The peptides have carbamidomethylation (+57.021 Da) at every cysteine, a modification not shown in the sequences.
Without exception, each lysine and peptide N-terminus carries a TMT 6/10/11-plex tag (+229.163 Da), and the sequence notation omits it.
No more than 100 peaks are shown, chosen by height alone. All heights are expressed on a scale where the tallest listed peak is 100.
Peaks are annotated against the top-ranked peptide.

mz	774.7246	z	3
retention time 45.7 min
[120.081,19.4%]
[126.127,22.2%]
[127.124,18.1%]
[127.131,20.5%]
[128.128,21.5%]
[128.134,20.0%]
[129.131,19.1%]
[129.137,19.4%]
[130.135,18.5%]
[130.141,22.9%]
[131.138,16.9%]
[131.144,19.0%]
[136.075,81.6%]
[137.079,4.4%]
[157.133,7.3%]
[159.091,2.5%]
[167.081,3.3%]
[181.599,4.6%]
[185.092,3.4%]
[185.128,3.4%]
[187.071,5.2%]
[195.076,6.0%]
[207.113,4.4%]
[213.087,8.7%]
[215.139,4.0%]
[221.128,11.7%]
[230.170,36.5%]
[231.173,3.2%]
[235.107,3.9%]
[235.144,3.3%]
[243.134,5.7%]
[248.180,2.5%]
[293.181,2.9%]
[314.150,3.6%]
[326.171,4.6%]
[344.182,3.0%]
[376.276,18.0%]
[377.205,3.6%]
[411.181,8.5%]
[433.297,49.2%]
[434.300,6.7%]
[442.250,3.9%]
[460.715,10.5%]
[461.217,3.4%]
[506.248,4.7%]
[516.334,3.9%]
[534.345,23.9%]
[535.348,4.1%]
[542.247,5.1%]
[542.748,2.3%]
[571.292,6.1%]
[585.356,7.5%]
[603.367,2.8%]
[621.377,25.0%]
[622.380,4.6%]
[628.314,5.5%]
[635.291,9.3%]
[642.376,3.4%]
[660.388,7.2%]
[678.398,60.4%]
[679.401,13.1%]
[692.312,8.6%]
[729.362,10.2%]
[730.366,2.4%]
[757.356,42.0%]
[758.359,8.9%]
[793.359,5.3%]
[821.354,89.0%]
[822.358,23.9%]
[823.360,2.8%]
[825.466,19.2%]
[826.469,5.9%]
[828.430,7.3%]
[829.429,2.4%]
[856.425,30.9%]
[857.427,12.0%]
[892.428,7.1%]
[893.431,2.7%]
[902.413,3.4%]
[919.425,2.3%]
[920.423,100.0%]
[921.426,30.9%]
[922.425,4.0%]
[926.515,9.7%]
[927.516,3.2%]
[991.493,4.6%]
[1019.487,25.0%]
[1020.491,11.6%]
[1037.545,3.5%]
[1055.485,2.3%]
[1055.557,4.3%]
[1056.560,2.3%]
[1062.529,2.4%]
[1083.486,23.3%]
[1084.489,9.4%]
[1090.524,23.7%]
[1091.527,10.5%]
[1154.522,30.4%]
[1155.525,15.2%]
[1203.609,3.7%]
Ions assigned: {"120.081": "immonium F", "126.127": "reporter ion", "127.124": "reporter ion", "127.131": "reporter ion", "128.128": "reporter ion", "128.134": "reporter ion", "129.131": "reporter ion", "129.137": "reporter ion", "130.135": "reporter ion", "130.141": "reporter ion", "131.138": "reporter ion", "131.144": "reporter ion", "136.075": "immonium Y", "137.079": "immonium Y 13C", "157.133": "int AI-CO", "185.128": "int AI", "187.071": "int EG", "207.113": "int YA-CO", "215.139": "int IE-CO", "230.170": "intact tag", "231.173": "intact tag 13C", "235.107": "int YA", "243.134": "int IE", "326.171": "int IET-H2O", "344.182": "int IET", "376.276": "y1", "377.205": "b1", "433.297": "y2", "434.300": "y2 13C", "442.250": "b2-CH4SO", "506.248": "b2", "516.334": "y3-H2O", "534.345": "y3", "535.348": "y3 13C", "571.292": "b3-CH4SO", "603.367": "y4-H2O", "621.377": "y4", "622.380": "y4 13C", "628.314": "b4-CH4SO", "635.291": "b3", "660.388": "y5-H2O", "678.398": "y5", "679.401": "y5 13C", "692.312": "b4", "757.356": "b5-CH4SO", "758.359": "b5-CH4SO 13C", "793.359": "a5", "821.354": "b5", "822.358": "b5 13C", "823.360": "b5 13C2", "825.466": "y6", "826.469": "y6 13C", "856.425": "b6-CH4SO", "857.427": "b6-CH4SO 13C", "892.428": "a6", "893.431": "a6 13C", "902.413": "b6-H2O", "920.423": "b6", "921.426": "b6 13C", "922.425": "b6 13C2", "926.515": "y7", "927.516": "y7 13C", "1019.487": "b7-CH4SO", "1020.491": "b7-CH4SO 13C", "1037.545": "y8-H2O", "1055.485": "a7", "1055.557": "y8", "1056.560": "y8 13C", "1083.486": "b7", "1084.489": "b7 13C", "1090.524": "b8-CH4SO", "1091.527": "b8-CH4SO 13C", "1154.522": "b8", "1155.525": "b8 13C", "1203.609": "b9-CH4SO"}
Leading candidate: M(ox)EEGEVYAIETFGSTGK
Certainty: 0.99
Competing matches: none
Modifications: oxidation on M1; Monoisotopic mass: 2321.1503 Da; Mass error: +0.7 ppm; Observed mass: 2321.152 Da

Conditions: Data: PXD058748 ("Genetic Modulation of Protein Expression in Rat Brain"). The sample is from Rattus norvegicus. The sample: material: whole brain. Proteins were proteolysed with trypsin. Spectra were acquired by HCD fragmentation; the instrument was Orbitrap Fusion.